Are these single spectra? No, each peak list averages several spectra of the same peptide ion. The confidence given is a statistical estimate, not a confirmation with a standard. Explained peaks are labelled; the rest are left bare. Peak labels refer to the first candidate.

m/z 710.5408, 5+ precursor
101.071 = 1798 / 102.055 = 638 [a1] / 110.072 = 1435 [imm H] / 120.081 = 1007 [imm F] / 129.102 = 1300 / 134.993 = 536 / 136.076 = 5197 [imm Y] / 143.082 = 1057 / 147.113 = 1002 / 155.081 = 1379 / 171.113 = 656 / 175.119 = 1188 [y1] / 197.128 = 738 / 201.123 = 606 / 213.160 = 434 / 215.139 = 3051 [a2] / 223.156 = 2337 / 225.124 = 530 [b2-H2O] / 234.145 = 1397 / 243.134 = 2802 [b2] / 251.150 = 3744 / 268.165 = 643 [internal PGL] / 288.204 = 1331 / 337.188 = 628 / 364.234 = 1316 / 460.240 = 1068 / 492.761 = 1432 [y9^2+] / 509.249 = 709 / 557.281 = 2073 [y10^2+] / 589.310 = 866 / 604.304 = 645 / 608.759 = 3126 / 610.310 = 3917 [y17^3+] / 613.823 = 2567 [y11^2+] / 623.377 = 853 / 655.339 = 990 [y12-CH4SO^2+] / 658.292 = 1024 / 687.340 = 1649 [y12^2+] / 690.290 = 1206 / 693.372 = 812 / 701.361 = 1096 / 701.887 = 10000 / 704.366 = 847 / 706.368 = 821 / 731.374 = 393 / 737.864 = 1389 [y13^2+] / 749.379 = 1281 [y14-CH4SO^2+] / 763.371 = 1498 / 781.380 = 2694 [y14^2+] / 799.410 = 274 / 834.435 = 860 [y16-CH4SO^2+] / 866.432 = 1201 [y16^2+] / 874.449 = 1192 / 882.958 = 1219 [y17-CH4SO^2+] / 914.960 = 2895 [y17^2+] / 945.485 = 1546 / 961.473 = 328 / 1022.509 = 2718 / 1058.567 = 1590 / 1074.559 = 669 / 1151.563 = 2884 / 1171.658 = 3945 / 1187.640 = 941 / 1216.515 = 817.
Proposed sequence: EIYPN[Deamidated]GTETHTYVDVPGLSTM[Oxidation]LEGASRPGHFR [strong, 90%]
Chemical formula: C155H234N42O52S
Intensity explained: 40%
Bonds covered: 10 of 31
Organism: Escherichia coli
Order not shown by the fragments: E1-I2, Y3-V15, G17-L18, G24-F31

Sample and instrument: Origin (species): Escherichia coli. Precursor fragmentation: HCD.